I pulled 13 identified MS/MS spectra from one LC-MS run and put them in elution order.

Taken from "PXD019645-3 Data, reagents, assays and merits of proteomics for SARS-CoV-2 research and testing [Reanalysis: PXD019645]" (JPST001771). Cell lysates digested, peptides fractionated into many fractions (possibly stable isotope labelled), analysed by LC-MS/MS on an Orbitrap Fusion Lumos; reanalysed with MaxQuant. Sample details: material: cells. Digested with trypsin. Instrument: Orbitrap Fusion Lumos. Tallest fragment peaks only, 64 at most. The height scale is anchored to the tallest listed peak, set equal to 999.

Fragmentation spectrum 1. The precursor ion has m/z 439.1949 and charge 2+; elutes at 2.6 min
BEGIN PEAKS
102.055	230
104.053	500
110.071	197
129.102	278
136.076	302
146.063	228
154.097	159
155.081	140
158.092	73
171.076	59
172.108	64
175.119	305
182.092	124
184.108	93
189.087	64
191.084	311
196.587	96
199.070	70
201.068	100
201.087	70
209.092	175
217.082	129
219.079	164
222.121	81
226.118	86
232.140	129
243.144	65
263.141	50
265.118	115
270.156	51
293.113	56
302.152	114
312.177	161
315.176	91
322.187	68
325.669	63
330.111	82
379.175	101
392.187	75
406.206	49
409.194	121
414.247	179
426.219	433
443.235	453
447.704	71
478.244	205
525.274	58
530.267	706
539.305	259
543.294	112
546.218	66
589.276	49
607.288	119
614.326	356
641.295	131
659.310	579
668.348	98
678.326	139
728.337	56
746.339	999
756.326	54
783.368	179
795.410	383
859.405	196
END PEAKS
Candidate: MSESPNGR (prob. 99%)
Calculated monoisotopic mass: 876.3760 Da; Measured neutral mass: 876.375 Da; Residues whose order the peaks leave open: P5-N6
Annotated peaks:
* 102.06 = Imm-E
* 104.05 = Imm-M
* 158.09 = y1-NH3
* 175.12 = y1
* 189.09 = internal SE-CO
* 191.08 = a2
* 199.07 = internal SE-H2O
* 201.07 = b2-H2O
* 217.08 = internal SE
* 219.08 = b2
* 222.12 = y4++
* 232.14 = y2
* 330.11 = b3-H2O
* 443.24 = y4
* 530.27 = y5
* 641.30 = y6-H2O
* 659.31 = y6
* 728.34 = y7-H2O
* 746.34 = y7

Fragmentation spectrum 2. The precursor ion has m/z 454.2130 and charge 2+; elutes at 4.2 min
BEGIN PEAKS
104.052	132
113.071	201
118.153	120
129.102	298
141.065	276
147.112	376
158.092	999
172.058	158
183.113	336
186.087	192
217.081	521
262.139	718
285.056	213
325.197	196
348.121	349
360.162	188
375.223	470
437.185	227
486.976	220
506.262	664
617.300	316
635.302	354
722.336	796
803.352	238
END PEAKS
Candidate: NASEMIDK (prob. 99%)
Calculated monoisotopic mass: 906.4117 Da; Measured neutral mass: 906.411 Da; Residues whose order the peaks leave open: N1-A2
Annotated peaks:
* 104.05 = Imm-M
* 129.10 = y1-H2O
* 147.11 = y1
* 158.09 = a2
* 186.09 = b2
* 217.08 = internal SE
* 262.14 = y2
* 348.12 = internal SEM
* 375.22 = y3
* 506.26 = y4
* 617.30 = y5-H2O
* 635.30 = y5
* 722.34 = y6

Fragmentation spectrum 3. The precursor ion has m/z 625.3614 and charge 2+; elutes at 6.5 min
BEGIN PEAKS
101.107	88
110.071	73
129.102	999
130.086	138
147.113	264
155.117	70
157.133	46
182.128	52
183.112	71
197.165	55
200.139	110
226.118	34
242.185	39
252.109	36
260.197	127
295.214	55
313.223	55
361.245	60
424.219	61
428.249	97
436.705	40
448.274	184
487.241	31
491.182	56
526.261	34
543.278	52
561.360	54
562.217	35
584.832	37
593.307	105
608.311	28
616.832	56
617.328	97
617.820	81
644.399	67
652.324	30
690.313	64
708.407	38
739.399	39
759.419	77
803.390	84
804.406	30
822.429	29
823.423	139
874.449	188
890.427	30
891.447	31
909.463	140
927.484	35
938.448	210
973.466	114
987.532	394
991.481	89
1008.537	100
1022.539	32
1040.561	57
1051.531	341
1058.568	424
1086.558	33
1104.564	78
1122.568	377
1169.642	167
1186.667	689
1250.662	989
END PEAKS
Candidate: KLVSAVVEYGGK (prob. 90%)
Calculated monoisotopic mass: 1248.7078 Da; Measured neutral mass: 1248.708 Da; Residues whose order the peaks leave open: K1-L2, A5-V6, V7-E8, Y9-G11
Annotated peaks:
* 101.11 = a1
* 129.10 = y1-H2O
* 130.09 = y1-NH3
* 147.11 = y1
* 242.19 = b2
* 424.22 = y4
* 652.32 = y6
* 822.43 = y8
* 891.45 = y9-H2O
* 909.46 = y9
* 1008.54 = y10
Probably co-isolated: KALDDM(ox)ISTLK [z=2] - b2 200.14, y2 260.20, b3 313.22, y3 361.25, b4 428.25, y4 448.27, b5 543.28, y5 561.36, b6 690.31, b7 803.39, y7 823.42, b8 890.43, y8 938.45, y9 1051.53, y10 1122.57

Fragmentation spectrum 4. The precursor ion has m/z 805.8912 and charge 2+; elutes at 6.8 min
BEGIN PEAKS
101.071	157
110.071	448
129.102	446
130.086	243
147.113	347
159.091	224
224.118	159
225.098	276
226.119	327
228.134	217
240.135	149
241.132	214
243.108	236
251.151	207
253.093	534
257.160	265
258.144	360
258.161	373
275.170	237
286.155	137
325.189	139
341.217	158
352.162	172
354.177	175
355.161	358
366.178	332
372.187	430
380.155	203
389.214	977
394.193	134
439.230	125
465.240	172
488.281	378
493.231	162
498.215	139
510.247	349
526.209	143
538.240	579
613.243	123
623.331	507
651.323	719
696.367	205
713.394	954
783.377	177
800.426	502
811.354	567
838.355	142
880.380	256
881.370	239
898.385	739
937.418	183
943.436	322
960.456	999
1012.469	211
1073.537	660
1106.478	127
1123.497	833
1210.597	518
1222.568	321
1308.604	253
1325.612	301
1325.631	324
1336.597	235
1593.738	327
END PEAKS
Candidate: WVDHLC(cam)SPQVNQK (prob. 99%)
Calculated monoisotopic mass: 1609.7671 Da; Measured neutral mass: 1609.768 Da; Residues whose order the peaks leave open: W1-V2, P8-Q9
Annotated peaks:
* 101.07 = Imm-Q
* 110.07 = Imm-H
* 129.10 = y1-H2O
* 130.09 = y1-NH3
* 147.11 = y1
* 159.09 = Imm-W
* 225.10 = internal DH-CO
* 226.12 = internal PQ
* 228.13 = internal QV
* 243.11 = internal NQ
* 251.15 = internal HL
* 253.09 = internal DH
* 257.16 = y2-H2O
* 258.14 = y2-NH3
* 258.16 = a2
* 275.17 = y2
* 286.16 = b2
* 325.19 = internal PQV
* 352.16 = internal VDH
* 366.18 = internal DHL
* 372.19 = y3-NH3
* 389.21 = y3
* 439.23 = internal PQVN
* 488.28 = y4
* 498.22 = internal HLC(cam)S
* 510.25 = a4
* 526.21 = internal DHLC(cam)
* 538.24 = b4
* 623.33 = a5
* 651.32 = b5
* 696.37 = y6-NH3
* 713.39 = y6
* 800.43 = y7
* 811.35 = b6
* 880.38 = b7-H2O
* 898.39 = b7
* 943.44 = y8-NH3
* 960.46 = y8
* 1073.54 = y9
* 1106.48 = b9-NH3
* 1123.50 = b9
* 1210.60 = y10
* 1222.57 = b10
* 1308.60 = y11-NH3
* 1325.63 = y11
* 1336.60 = b11

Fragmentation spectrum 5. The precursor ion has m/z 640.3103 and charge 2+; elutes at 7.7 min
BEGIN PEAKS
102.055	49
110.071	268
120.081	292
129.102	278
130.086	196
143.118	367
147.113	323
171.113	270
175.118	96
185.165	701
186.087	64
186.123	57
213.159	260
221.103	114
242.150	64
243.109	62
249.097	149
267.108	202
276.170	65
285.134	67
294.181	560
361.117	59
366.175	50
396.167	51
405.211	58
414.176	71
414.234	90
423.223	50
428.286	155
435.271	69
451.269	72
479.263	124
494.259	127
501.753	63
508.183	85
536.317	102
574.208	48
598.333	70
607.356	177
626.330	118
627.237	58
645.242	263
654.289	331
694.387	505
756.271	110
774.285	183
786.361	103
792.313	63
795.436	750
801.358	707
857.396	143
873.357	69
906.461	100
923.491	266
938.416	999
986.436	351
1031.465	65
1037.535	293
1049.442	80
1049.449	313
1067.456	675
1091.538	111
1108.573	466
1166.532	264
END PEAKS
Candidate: LVEHFC(cam)AEFK (prob. 99%)
Calculated monoisotopic mass: 1278.6067 Da; Measured neutral mass: 1278.606 Da; Residues whose order the peaks leave open: none
Annotated peaks:
* 102.06 = Imm-E
* 110.07 = Imm-H
* 120.08 = Imm-F
* 129.10 = y1-H2O
* 130.09 = y1-NH3
* 147.11 = y1
* 185.17 = a2
* 213.16 = b2
* 249.10 = internal EH-H2O
* 267.11 = internal EH
* 276.17 = y2-H2O
* 285.13 = internal HF
* 294.18 = y2
* 361.12 = internal C(cam)AE
* 366.18 = internal VEH
* 396.17 = internal EHF-H2O
* 405.21 = y3-H2O
* 414.18 = internal EHF
* 423.22 = y3
* 451.27 = a4
* 479.26 = b4
* 494.26 = y4
* 508.18 = internal FC(cam)AE
* 574.21 = internal EHFC(cam)
* 598.33 = a5
* 626.33 = b5
* 654.29 = y5
* 786.36 = b6
* 801.36 = y6
* 857.40 = b7
* 938.42 = y7
* 986.44 = b8
* 1049.45 = y8-H2O
* 1067.46 = y8
* 1166.53 = y9

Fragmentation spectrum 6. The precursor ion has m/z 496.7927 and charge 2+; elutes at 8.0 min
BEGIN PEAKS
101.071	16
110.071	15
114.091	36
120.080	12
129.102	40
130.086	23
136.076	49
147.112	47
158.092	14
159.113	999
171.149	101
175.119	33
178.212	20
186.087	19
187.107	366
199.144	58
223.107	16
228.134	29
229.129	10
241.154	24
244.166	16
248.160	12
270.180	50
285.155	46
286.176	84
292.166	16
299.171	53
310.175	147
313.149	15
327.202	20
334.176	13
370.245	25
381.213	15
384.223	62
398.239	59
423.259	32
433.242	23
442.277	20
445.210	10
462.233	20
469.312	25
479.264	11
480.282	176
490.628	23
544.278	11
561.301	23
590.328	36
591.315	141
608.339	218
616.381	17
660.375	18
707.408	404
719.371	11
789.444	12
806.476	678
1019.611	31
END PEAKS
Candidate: SVVVQGLYK (prob. 99%)
Calculated monoisotopic mass: 991.5702 Da; Measured neutral mass: 991.571 Da; Residues whose order the peaks leave open: S1-V2
Annotated peaks:
* 101.07 = Imm-Q
* 129.10 = y1-H2O
* 130.09 = y1-NH3
* 136.08 = Imm-Y
* 147.11 = y1
* 158.09 = internal QG-CO
* 159.11 = a2
* 171.15 = internal VV-CO
* 186.09 = internal QG
* 187.11 = b2
* 199.14 = internal VV
* 228.13 = internal VQ
* 285.16 = internal VQG
* 286.18 = b3
* 292.17 = y2-H2O
* 299.17 = internal QGL
* 310.18 = y2
* 327.20 = internal VVQ
* 334.18 = internal GLY
* 384.22 = internal VVQG
* 398.24 = internal VQGL
* 423.26 = y3
* 462.23 = internal QGLY
* 480.28 = y4
* 591.32 = y5-NH3
* 608.34 = y5
* 707.41 = y6
* 789.44 = y7-NH3
* 806.48 = y7

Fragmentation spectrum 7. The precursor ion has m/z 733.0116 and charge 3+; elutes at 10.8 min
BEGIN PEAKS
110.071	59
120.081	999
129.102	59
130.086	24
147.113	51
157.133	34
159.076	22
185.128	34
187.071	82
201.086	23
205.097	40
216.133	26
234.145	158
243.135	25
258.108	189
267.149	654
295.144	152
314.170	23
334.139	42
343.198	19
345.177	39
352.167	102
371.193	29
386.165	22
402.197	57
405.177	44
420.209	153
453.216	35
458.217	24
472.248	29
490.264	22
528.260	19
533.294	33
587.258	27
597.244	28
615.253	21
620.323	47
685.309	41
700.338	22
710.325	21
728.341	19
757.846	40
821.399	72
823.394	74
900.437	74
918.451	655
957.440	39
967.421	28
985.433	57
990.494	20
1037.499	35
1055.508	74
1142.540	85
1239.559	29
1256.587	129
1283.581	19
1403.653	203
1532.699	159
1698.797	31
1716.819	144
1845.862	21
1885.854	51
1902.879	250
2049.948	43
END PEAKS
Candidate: FFGEALEFNSHPSNSIGESK (prob. 99%)
Calculated monoisotopic mass: 2196.0124 Da; Measured neutral mass: 2196.013 Da; Residues whose order the peaks leave open: S13-N14, G17-E18
Annotated peaks:
* 110.07 = Imm-H
* 120.08 = Imm-F
* 129.10 = y1-H2O
* 130.09 = y1-NH3
* 147.11 = y1
* 157.13 = internal AL-CO
* 159.08 = internal GE-CO
* 185.13 = internal AL
* 187.07 = internal GE
* 201.09 = internal EA
* 205.10 = internal FG
* 216.13 = y2-H2O
* 234.15 = y2
* 243.14 = internal LE
* 258.11 = internal GEA
* 267.15 = y5++
* 295.14 = b2
* 314.17 = internal EAL
* 334.14 = internal FGE
* 345.18 = y3-H2O
* 352.17 = b3
* 371.19 = internal GEAL
* 386.17 = internal PSNS
* 402.20 = y4-H2O
* 405.18 = internal FGEA
* 420.21 = y4
* 528.26 = y10++
* 533.29 = y5
* 620.32 = y6
* 757.85 = y14-H2O++
* 821.40 = y8
* 823.39 = y15++
* 900.44 = y9-H2O
* 918.45 = y9
* 1037.50 = y10-H2O
* 1055.51 = y10
* 1142.54 = y11
* 1239.56 = y12-NH3
* 1256.59 = y12
* 1403.65 = y13
* 1532.70 = y14
* 1698.80 = y16-H2O
* 1716.82 = y16
* 1845.86 = y17
* 1885.85 = y18-NH3
* 1902.88 = y18
* 2049.95 = y19

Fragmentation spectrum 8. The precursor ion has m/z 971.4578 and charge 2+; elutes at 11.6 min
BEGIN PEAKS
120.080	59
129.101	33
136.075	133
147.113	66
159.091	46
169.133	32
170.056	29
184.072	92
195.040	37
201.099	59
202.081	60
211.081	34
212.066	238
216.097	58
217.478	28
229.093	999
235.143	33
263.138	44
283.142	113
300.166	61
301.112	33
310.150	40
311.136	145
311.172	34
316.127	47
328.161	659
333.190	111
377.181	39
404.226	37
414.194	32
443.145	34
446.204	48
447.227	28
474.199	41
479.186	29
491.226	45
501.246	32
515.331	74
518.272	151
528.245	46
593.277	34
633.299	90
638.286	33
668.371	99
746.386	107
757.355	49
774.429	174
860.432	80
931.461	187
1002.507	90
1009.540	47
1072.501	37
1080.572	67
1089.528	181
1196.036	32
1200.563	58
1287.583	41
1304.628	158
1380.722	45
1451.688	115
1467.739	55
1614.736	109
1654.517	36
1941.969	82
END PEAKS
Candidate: NNVYFSQSAANLDNAWK (prob. 99%)
Calculated monoisotopic mass: 1940.9017 Da; Measured neutral mass: 1940.901 Da; Residues whose order the peaks leave open: S6-Q7
Annotated peaks:
* 120.08 = Imm-F
* 129.10 = y1-H2O
* 136.08 = Imm-Y
* 147.11 = y1
* 159.09 = Imm-W
* 201.10 = a2
* 211.08 = b2-H2O
* 212.07 = b2-NH3
* 216.10 = internal SQ
* 229.09 = b2
* 235.14 = internal VY-CO
* 263.14 = internal VY
* 300.17 = a3
* 301.11 = internal DNA
* 310.15 = b3-H2O
* 311.14 = b3-NH3
* 328.16 = b3
* 333.19 = y2
* 377.18 = internal NVY
* 404.23 = y3
* 474.20 = b4-NH3
* 491.23 = b4
* 501.25 = y4-NH3
* 518.27 = y4
* 633.30 = y5
* 638.29 = b5
* 746.39 = y6
* 860.43 = y7
* 931.46 = y8
* 1002.51 = y9
* 1072.50 = y10-NH3
* 1089.53 = y10
* 1200.56 = y11-NH3
* 1287.58 = y12-NH3
* 1304.63 = y12
* 1451.69 = y13
* 1614.74 = y14

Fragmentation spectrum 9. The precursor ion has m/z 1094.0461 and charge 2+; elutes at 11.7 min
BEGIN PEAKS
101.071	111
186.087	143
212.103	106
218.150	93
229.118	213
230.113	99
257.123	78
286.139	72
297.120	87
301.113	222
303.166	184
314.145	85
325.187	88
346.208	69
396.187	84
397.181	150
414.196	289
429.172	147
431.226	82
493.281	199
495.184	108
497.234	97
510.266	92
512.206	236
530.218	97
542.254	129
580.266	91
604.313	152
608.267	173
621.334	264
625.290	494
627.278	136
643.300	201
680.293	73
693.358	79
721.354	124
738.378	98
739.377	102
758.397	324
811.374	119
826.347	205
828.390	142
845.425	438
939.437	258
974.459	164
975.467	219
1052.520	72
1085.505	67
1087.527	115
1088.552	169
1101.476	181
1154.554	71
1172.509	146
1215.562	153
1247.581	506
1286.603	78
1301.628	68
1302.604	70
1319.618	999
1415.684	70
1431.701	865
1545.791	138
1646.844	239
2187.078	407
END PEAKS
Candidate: IDGQQTIIAC(cam)IESHQFQAK (prob. 99%)
Calculated monoisotopic mass: 2186.0790 Da; Measured neutral mass: 2186.078 Da; Residues whose order the peaks leave open: I1-D2, I8-A9, C10-I11, A18-K19
Annotated peaks:
* 101.07 = Imm-Q
* 186.09 = internal GQ
* 212.10 = internal QT-H2O
* 218.15 = y2
* 229.12 = b2
* 230.11 = internal QT
* 257.12 = internal QQ
* 286.14 = b3
* 301.11 = internal DGQ
* 314.15 = internal GQQ
* 346.21 = y3
* 396.19 = b4-H2O
* 414.20 = b4
* 429.17 = internal DGQQ
* 493.28 = y4
* 542.25 = b5
* 604.31 = y5-NH3
* 621.33 = y5
* 625.29 = b6-H2O
* 643.30 = b6
* 738.38 = b7-H2O
* 758.40 = y6
* 828.39 = y7-NH3
* 845.43 = y7
* 974.46 = y8
* 1247.58 = y10
* 1431.70 = y12
* 2187.08 = prec

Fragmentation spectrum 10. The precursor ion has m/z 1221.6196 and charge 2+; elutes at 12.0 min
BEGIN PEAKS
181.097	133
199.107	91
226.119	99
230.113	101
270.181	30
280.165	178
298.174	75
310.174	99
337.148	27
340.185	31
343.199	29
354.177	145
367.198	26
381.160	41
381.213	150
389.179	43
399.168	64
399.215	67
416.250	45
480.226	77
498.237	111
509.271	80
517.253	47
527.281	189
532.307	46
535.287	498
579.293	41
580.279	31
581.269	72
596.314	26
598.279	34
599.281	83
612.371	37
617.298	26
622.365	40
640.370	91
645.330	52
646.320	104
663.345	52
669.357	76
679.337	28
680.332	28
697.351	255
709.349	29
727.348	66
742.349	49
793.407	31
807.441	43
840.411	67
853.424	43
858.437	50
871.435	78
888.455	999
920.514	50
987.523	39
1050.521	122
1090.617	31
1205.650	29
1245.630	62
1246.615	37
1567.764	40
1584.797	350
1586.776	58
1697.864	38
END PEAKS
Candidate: SMPTVTQIPLEGSNVPQQPQYK (prob. 90%)
Calculated monoisotopic mass: 2441.2261 Da; Measured neutral mass: 2441.225 Da; Residues whose order the peaks leave open: S1-T6, Q7-I8, P9-E11, G12-N14, P16-Q17, P19-Q20, Y21-K22
Annotated peaks:
* 181.10 = internal PT-H2O
* 199.11 = internal PT
* 226.12 = internal PQ
* 230.11 = internal TQ
* 280.17 = internal PTV-H2O
* 298.17 = internal PTV
* 310.17 = y2
* 340.19 = internal PLE
* 343.20 = internal TQI
* 354.18 = internal PQQ
* 389.18 = internal PQY
* 399.17 = b4-H2O
* 498.24 = b5-H2O
* 527.28 = internal PTVTQ
* 535.29 = y4
* 598.28 = internal PLEGSN
* 599.28 = b6-H2O
* 617.30 = b6
* 640.37 = internal PTVTQI
* 646.32 = y5-NH3
* 663.35 = y5
* 727.35 = b7-H2O
* 742.35 = internal PQQPQY
* 858.44 = b8
* 871.44 = y7-NH3
* 888.46 = y7
* 987.52 = y8
* 1245.63 = y11
* 1567.76 = y14-NH3
* 1584.80 = y14

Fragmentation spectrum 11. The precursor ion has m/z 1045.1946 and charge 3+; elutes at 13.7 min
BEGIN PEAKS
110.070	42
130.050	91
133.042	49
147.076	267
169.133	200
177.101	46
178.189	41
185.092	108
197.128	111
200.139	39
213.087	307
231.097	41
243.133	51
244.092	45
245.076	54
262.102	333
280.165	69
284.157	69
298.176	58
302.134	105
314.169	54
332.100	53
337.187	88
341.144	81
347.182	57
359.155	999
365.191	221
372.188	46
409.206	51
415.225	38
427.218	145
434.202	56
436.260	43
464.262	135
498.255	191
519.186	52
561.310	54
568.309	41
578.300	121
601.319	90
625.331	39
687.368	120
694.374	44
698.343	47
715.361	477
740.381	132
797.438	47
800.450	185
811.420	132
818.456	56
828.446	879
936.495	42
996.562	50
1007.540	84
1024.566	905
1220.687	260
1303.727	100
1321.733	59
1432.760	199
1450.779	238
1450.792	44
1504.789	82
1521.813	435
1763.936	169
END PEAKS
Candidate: NIHVNHIPVPVTEALEVQGPVSLNGC(cam)PDQ (prob. 99%)
Calculated monoisotopic mass: 3132.5662 Da; Measured neutral mass: 3132.562 Da; Residues whose order the peaks leave open: N1-H3, P8-V9, L15-E16, V17-G25
Annotated peaks:
* 110.07 = Imm-H
* 130.05 = y1-NH3
* 133.04 = Imm-C(cam)
* 147.08 = y1
* 169.13 = internal PV-CO
* 185.09 = internal PD-CO
* 197.13 = internal PV
* 200.14 = a2
* 213.09 = internal PD
* 231.10 = internal TE
* 243.13 = internal LE
* 244.09 = y2-H2O
* 245.08 = y2-NH3
* 262.10 = y2
* 280.17 = internal PVT-H2O
* 298.18 = internal PVT
* 302.13 = internal TEA
* 314.17 = internal EAL
* 332.10 = internal NGC(cam)
* 341.14 = y3-H2O
* 347.18 = b3-H2O
* 359.16 = y3
* 365.19 = b3
* 372.19 = internal SLNG
* 427.22 = internal PVTE
* 464.26 = b4
* 498.26 = internal PVTEA
* 519.19 = y4
* 561.31 = b10++
* 568.31 = internal PVSLNG
* 578.30 = b5
* 687.37 = a6
* 715.36 = b6
* 800.45 = a7
* 811.42 = b7-NH3
* 828.45 = b7
* 1007.54 = b9-NH3
* 1024.57 = b9
* 1220.69 = b11
* 1303.73 = b12-H2O
* 1321.73 = b12
* 1432.76 = b13-H2O
* 1450.78 = b13
* 1504.79 = b14-NH3
* 1521.81 = b14
* 1763.94 = b16

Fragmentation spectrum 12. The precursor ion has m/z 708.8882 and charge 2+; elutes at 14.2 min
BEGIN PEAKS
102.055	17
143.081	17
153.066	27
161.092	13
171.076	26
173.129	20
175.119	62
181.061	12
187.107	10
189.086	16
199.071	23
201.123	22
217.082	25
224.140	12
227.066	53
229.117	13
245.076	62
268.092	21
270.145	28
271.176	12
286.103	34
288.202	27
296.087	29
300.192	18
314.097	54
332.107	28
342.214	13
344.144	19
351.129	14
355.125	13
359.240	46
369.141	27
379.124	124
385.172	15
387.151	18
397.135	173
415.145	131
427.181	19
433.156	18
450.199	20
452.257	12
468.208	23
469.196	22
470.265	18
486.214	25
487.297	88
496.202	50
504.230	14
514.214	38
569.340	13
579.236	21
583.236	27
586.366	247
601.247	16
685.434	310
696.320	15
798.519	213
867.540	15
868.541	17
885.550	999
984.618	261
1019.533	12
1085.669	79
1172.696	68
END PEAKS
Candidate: EDSTVSLVVQALR (prob. 99%)
Calculated monoisotopic mass: 1415.7620 Da; Measured neutral mass: 1415.762 Da; Residues whose order the peaks leave open: E1-D2
Annotated peaks:
* 102.06 = a1
* 161.09 = internal ST-CO
* 171.08 = internal ST-H2O
* 173.13 = internal TV-CO
* 175.12 = y1
* 187.11 = internal VS
* 189.09 = internal ST
* 201.12 = internal TV
* 217.08 = a2
* 227.07 = b2-H2O
* 245.08 = b2
* 271.18 = y2-NH3
* 288.20 = y2
* 300.19 = internal VSL
* 314.10 = b3-H2O
* 332.11 = b3
* 342.21 = y3-NH3
* 359.24 = y3
* 415.15 = b4-H2O
* 433.16 = b4
* 487.30 = y4
* 514.21 = b5-H2O
* 569.34 = y5-NH3
* 586.37 = y5
* 601.25 = b6-H2O
* 685.43 = y6
* 798.52 = y7
* 867.54 = y8-H2O
* 885.55 = y8
* 984.62 = y9
* 1085.67 = y10
* 1172.70 = y11

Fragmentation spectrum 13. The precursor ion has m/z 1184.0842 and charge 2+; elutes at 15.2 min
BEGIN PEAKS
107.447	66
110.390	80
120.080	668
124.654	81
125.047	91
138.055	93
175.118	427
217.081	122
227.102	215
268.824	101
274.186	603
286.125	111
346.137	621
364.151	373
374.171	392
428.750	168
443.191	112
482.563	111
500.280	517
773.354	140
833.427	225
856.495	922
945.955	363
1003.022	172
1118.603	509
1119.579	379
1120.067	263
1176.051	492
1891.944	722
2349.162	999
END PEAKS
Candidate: ESFLPEFINGDFDSIRPEVR (prob. 90%)
Calculated monoisotopic mass: 2366.1543 Da; Measured neutral mass: 2366.154 Da; Residues whose order the peaks leave open: E1-S2, P5-D11, F12-D13, S14-R16, P17-E18
Annotated peaks:
* 120.08 = Imm-F
* 175.12 = y1
* 217.08 = b2
* 227.10 = internal PE
* 274.19 = y2
* 346.14 = b3-H2O
* 364.15 = b3
* 374.17 = internal PEF
* 500.28 = y4
* 856.50 = y7
* 945.96 = y16++
* 1118.60 = y9